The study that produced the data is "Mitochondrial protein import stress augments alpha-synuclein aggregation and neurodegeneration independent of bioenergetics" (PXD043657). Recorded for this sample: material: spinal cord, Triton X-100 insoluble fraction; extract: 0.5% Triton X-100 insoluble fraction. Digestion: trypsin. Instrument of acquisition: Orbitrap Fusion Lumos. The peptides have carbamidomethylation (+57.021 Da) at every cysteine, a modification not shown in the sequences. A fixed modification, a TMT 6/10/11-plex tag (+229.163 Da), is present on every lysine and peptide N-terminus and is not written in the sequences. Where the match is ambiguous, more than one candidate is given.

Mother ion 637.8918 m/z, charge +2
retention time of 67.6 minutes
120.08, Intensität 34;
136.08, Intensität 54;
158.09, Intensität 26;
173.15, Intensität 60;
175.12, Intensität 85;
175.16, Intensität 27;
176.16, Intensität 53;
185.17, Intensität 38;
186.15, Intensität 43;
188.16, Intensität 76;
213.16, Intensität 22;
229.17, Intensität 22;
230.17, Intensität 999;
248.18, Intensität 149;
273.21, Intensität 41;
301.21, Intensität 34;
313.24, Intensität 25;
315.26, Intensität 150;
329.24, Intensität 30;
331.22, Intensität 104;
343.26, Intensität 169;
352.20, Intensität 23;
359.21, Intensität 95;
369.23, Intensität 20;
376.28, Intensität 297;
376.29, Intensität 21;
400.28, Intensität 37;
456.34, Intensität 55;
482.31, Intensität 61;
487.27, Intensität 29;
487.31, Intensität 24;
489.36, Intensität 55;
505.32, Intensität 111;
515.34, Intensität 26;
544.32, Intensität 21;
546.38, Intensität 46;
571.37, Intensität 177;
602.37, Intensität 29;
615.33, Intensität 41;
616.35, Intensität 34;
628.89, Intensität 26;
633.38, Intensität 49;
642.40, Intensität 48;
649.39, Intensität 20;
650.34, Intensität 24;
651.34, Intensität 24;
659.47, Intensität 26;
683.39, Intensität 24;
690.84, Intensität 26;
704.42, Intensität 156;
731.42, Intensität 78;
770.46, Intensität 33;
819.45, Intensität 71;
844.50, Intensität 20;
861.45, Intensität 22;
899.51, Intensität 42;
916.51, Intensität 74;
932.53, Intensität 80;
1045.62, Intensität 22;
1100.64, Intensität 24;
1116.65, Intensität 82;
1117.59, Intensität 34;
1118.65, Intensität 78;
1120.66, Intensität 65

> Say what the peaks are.
376.28 [y(1)], 505.32 [y(2)], 633.38 [y(3)], 704.42 [y(4)], 819.45 [y(5)], 932.53 [y(6)], 343.26 [b(1)], 456.34 [b(2)], 571.37 [b(3)], 642.40 [b(4)], 770.46 [b(5)], 899.51 [b(6)], 487.31 [y(2)-H2O], 616.35 [y(3)-NH3], 315.26 [a(1)], 628.89 [p-H2O^2], 230.17 [intact tag]

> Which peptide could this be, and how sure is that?
IIDAQEK [99%]